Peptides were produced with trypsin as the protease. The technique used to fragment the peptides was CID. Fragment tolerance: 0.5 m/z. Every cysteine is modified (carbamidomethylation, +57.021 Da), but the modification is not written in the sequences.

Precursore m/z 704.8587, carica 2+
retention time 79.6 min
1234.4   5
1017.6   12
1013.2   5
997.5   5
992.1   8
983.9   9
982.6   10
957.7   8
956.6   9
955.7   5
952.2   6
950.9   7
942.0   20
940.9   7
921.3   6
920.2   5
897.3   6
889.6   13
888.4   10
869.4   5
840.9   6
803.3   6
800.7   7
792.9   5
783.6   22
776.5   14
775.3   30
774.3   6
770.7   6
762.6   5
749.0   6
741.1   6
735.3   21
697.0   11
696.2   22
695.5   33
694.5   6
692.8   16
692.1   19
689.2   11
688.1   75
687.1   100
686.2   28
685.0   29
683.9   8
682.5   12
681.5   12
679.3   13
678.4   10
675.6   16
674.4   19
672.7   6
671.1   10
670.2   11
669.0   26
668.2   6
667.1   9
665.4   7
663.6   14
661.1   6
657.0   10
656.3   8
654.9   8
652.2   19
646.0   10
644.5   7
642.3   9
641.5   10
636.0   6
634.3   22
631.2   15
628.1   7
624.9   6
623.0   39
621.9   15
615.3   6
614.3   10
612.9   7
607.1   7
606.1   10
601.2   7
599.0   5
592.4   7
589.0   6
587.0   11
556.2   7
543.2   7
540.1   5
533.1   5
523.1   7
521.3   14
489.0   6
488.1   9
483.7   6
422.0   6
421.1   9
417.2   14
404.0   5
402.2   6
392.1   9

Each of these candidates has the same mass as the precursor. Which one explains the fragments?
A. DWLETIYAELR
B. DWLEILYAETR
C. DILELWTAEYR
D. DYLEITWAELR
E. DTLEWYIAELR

D (DYLEITWAELR). Per candidate, the matched b and y ions number 5 for A, 3 for B, 2 for C, 13 for D and 8 for E.

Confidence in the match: 99%
Fragment ions: {"392.1": "b3+", "417.2": "y3+", "488.1": "y4+", "521.3": "b4+", "634.3": "b5+", "656.3": "y5-H2O+", "674.4": "y5+", "695.5": "precursor-H2O++", "735.3": "b6+", "775.3": "y6+", "888.4": "y7+", "1017.6": "y8+"}